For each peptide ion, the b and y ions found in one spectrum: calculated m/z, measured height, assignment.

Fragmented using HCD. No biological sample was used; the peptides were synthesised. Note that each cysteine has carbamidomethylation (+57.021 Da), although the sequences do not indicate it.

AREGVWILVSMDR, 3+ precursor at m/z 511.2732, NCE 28
175.119 100 y1+
228.146 20 b2+
290.146 30 y2+
304.147 40 y5++
350.182 140 b6++
360.689 20 y6++
406.724 180 b7++
421.186 150 y3+
463.266 90 b8++
508.218 969 y4+
512.801 20 b9++
513.278 160 b5+
607.287 999 y5+
699.357 699 b6+
720.371 649 y6+
812.441 689 b7+
833.455 70 y7+
925.525 250 b8+

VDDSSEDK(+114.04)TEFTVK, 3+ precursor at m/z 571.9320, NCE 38
147.113 899 y1+
215.103 410 b2+
246.181 589 y2+
330.130 110 b3+
347.229 539 y3+
494.297 519 y4+
623.340 529 y5+
724.388 999 y6+
966.525 280 y7+
1081.552 450 y8+
1210.595 170 y9+
1297.627 140 y10+

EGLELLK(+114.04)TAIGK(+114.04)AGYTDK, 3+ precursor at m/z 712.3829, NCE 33
147.113 100 y1+
187.071 280 b2+
262.140 160 y2+
300.155 270 b3+
363.187 220 y3+
429.198 130 b4+
448.727 70 y7++
477.238 130 y8++
526.251 90 y4+
533.780 100 y9++
542.282 100 b5+
569.299 20 y10++
583.272 400 y5+
654.309 589 y6+
740.891 350 y12++
797.433 230 y13++
853.975 70 y14++
896.447 160 y7+
918.497 50 y15++
953.469 999 y8+
1066.553 320 y9+
1069.589 50 b9+
1137.590 270 y10+
1238.638 370 y11+
1480.775 30 y12+

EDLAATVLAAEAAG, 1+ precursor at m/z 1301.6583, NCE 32
245.077 359 b2+
358.161 666 b3+
429.198 794 b4+
500.235 973 b5+
601.283 692 b6+
700.351 999 b7+
813.435 871 b8+

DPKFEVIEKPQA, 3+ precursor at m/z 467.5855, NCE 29
213.087 30 b2+
218.114 30 y2+
309.150 100 b5++
315.166 999 y3+
341.182 80 b3+
343.198 180 y6++
358.684 40 b6++
443.261 250 y4+
488.250 70 b4+
572.304 899 y5+
594.835 30 y10++
617.293 649 b5+
656.351 20 b11++
685.388 430 y6+
716.361 839 b6+
784.456 20 y7+
829.445 30 b7+
958.488 10 b8+